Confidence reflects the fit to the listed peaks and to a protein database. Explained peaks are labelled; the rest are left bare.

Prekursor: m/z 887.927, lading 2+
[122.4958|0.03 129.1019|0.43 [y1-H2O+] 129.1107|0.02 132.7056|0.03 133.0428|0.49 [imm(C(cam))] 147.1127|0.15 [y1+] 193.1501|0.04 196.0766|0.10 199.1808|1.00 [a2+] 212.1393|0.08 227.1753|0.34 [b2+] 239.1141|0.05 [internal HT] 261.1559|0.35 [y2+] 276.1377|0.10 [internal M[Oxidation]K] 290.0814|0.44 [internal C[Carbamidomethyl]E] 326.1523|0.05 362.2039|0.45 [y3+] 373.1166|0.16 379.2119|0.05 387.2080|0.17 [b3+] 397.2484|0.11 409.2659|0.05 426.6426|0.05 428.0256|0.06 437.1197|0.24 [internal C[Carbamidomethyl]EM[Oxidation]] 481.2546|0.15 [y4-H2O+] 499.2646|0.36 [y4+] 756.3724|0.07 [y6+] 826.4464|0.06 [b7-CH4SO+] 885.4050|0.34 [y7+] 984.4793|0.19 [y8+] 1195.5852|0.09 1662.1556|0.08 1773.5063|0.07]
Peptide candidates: {"LIC[Carbamidomethyl]EM[Oxidation]KVEEQHTNK": "99%"}
Modifications: carbamidomethylation on C3 and oxidation on M5
Chemical formula: C73H123N21O26S2
Monoisotopic mass: 1773.8390 Da
Bond coverage: 9 of 13
Protein's organism: Mus musculus
Neutral mass: 1773.839 Da
Residues whose order the peaks leave open: E4-K6, E9-Q10

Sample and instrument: The sample was obtained from Mus musculus. Conditions of this sample: material: heart mitochondria; extract: digitonin, BN-PAGE gel slices. The sample was digested using trypsin. Analysis was carried out on Q Exactive. The software merged each recognised isotope cluster into one peak at charge 1.